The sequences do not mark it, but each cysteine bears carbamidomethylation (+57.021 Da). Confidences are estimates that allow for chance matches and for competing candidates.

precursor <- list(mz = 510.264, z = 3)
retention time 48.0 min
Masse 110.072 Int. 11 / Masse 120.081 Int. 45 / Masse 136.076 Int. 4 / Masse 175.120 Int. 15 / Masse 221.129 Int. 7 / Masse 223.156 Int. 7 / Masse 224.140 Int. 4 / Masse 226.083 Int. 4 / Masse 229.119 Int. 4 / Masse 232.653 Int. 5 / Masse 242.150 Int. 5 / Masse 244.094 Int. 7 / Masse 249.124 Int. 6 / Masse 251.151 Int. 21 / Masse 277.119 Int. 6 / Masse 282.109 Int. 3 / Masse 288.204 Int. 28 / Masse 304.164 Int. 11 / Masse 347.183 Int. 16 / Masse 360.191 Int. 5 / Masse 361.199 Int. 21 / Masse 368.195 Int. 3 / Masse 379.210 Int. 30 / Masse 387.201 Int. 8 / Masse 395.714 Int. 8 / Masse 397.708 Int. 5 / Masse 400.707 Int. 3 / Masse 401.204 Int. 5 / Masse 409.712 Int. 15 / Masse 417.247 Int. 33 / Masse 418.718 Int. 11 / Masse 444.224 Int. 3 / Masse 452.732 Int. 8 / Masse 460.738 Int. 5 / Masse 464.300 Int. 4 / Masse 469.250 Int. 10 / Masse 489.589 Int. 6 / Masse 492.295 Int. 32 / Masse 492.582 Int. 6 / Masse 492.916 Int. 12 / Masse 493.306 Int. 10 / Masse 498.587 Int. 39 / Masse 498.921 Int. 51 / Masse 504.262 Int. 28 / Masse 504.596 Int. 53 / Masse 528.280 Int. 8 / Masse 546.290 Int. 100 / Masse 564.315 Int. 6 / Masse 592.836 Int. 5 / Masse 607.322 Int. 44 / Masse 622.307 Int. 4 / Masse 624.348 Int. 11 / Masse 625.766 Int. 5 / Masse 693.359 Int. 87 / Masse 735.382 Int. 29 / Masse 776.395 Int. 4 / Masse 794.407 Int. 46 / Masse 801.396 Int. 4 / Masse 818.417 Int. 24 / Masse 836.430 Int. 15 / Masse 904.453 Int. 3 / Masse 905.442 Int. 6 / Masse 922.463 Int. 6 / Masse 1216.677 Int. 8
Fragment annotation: 110.072 -> imm. H; 120.081 -> imm. F; 175.120 -> y1; 221.129 -> int(TF-CO); 223.156 -> a2; 229.119 -> int(IN[+0.9840]); 242.150 -> int(LQ); 244.094 -> int(N[+0.9840]Q); 249.124 -> int(TF); 251.151 -> b2; 277.119 -> int(FE); 288.204 -> y2; 304.164 -> b5^2; 347.183 -> y5^2; 361.199 -> b3-H2O; 368.195 -> b6^2; 379.210 -> b3; 397.708 -> y6^2; 409.712 -> b7-H2O^2; 417.247 -> y3; 418.718 -> b7^2; 452.732 -> y7-H2O^2; 464.300 -> a4; 492.295 -> b4; 504.262 -> precursor-H2O^3; 528.280 -> y4-H2O; 546.290 -> y4; 607.322 -> b5; 693.359 -> y5; 735.382 -> b6; 776.395 -> y6-H2O; 794.407 -> y6; 818.417 -> b7-H2O; 836.430 -> b7; 904.453 -> y7-H2O; 905.442 -> y7-NH3; 922.463 -> y7
Best match: HLQIN[+0.9840]QTFEELR
Chance of being right: 99%
Neutral mass: 1527.770 Da | Order taken from the database: H1-L2

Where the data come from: The material is from Homo sapiens. Protein cleavage by trypsin. Dissociation method: HCD.